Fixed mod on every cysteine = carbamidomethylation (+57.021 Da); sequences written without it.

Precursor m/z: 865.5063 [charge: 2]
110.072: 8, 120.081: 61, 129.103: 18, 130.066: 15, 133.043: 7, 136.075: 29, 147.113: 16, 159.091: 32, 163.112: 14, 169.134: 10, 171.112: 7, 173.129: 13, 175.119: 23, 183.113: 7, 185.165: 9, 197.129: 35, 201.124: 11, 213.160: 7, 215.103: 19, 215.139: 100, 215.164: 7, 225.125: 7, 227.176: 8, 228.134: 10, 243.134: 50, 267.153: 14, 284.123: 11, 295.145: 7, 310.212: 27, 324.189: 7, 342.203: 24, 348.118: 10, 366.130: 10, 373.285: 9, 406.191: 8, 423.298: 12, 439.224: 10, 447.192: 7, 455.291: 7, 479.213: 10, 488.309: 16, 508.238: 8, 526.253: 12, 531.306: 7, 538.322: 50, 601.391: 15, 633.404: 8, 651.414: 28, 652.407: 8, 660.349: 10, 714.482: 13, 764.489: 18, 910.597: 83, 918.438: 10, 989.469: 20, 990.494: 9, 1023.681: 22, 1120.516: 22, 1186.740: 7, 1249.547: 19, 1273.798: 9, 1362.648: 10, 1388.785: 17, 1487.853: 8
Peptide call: EIVDSYLPVILDLIK [99%]
Error: +3.9 ppm; Explained intensity: 60%; Cleavages seen: 11 of 14; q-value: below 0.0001; Protein's organism: Oryctolagus cuniculus; Precursor neutral mass: 1728.998 Da
Peak labels: y1 (147.113); y3 (373.285); y4 (488.309); y5 (601.391); y6 (714.482); y8 (910.597); y9 (1023.681); y10 (1186.740); y11 (1273.798); y12 (1388.785); y13 (1487.853); b2 (243.134); b3 (342.203); y1-H2O (129.103); b2-H2O (225.125); b3-H2O (324.189); b4-H2O (439.224); b5-H2O (526.253); a2 (215.139); internal PV-CO (169.134); internal IV-CO (185.165); internal PV (197.129); internal IV (213.160); internal VD (215.103); internal IL (227.176); internal LPV (310.212); internal DSY-H2O (348.118); internal DSY (366.130); internal LPVI (423.298); internal DSYL (479.213); internal PVILD (538.322); imm. Y (136.075)
Likely also present: FFWEMAEEEGWIR (2+), giving y1 (175.119); b2 (295.145); y4 (531.306); y5 (660.349); y7 (918.438); y8 (989.469); y9 (1120.516); y10 (1249.547)

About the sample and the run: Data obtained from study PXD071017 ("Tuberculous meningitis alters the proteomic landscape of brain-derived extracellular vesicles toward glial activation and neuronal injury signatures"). Species: Oryctolagus cuniculus. The sample: material: brain-derived extracellular vesicles. Proteins were cut into peptides with trypsin. The instrument was Orbitrap Exploris 240.